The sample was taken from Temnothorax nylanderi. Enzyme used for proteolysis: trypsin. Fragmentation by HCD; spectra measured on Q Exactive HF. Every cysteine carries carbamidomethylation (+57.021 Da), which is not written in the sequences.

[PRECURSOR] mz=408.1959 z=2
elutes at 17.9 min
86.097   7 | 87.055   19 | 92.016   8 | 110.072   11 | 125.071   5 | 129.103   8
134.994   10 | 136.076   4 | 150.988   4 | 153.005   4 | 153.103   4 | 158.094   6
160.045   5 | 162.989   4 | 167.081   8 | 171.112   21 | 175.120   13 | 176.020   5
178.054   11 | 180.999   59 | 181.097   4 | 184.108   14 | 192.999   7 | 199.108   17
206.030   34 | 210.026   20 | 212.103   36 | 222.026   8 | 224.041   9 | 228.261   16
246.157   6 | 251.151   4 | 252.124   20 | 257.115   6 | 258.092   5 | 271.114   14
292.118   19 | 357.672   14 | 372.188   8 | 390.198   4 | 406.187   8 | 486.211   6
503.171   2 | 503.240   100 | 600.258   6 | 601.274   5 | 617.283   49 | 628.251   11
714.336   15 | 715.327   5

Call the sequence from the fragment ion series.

Neutral mass 814.377 Da (precursor m/z 408.1959, 2+).

From the C-terminus, the y series, with water plus one proton (19.018) as its origin:
y1 175.120: +156.102 = R
y2 246.157: +71.037 = A
y3 406.187: +160.030 = C(+57.02)
y4 503.240: +97.053 = P
y5 617.283: +114.043 = N
y6 714.336: +97.053 = P
Final y -> MH+: 101.05 = T

The matched peptide reads TPNPCAR and has a calculated mass of 814.376 Da.

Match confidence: confident
Explained peaks: 87.055 imm N; 158.094 y1-NH3+; 171.112 a2+; 175.120 y1+; 181.097 b2-H2O+; 184.108 int. PN-CO; 199.108 b2+; 212.103 int. PN; 246.157 y2+; 252.124 y4++; 258.092 int. PC; 357.672 y6++; 406.187 y3+; 486.211 y4-NH3+; 503.240 y4+; 600.258 y5-NH3+; 617.283 y5+; 714.336 y6+